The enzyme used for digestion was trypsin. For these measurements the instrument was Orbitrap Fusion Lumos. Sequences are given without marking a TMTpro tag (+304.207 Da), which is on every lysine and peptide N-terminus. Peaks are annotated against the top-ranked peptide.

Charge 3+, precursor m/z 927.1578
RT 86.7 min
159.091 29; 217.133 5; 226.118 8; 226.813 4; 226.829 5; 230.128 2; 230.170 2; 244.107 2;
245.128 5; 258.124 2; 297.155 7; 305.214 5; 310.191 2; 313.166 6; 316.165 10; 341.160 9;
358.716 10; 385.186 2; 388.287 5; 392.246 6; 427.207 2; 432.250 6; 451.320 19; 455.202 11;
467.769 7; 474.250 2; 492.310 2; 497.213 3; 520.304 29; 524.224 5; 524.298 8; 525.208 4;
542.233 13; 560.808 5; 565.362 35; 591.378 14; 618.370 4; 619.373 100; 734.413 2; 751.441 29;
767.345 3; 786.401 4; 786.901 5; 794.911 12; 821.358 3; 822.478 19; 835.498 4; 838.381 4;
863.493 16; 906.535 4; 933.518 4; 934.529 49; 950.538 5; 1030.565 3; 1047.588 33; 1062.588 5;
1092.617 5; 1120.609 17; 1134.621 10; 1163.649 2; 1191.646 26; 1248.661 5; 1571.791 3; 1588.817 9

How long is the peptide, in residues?
19 amino acid residues.

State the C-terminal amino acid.
Lysine, written K.

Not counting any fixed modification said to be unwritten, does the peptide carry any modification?
No, nothing to report.

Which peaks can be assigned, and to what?
159.09 immonium W, 217.13 int PF-CO, 226.12 int PQ, 230.13 int AW-CO, 244.11 int GW, 245.13 int PF, 258.12 int AW, 297.16 int PQA, 305.21 intact tag, 316.17 int PFA, 341.16 int PGW, 392.25 b_1, 451.32 y_1, 455.20 int PGWN, 492.31 a_2, 520.30 b_2, 524.30 y_6++, 542.23 int PGWNS, 565.36 y_2, 591.38 a_3, 619.37 b_3, 734.41 y_3-NH3, 751.44 y_3, 786.40 y_11-NH3++, 786.90 y_11-NH3++ isotope, 794.91 y_11++, 822.48 y_4, 835.50 a_5, 863.49 b_5, 906.54 a_6, 933.52 y_5-NH3, 934.53 b_6, 950.54 y_5, 1030.57 y_6-NH3, 1047.59 y_6, 1092.62 a_7, 1120.61 b_7, 1134.62 y_7, 1163.65 a_8, 1191.65 b_8, 1248.66 y_8, 1571.79 y_11-NH3, 1588.82 y_11

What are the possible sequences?
SQVPFAWAPGWNSPQAWNK 99%

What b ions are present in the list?
b1, b2, b3, b5, b6, b7 and b8.

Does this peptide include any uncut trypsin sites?
Zero.

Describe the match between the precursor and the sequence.
Theoretical m/z = 927.1582, thus error = -0.4 ppm.

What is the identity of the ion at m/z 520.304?
m/z: 520.304 | Ion: b_2 | Description: the first 2 residues (SQ), charge 1+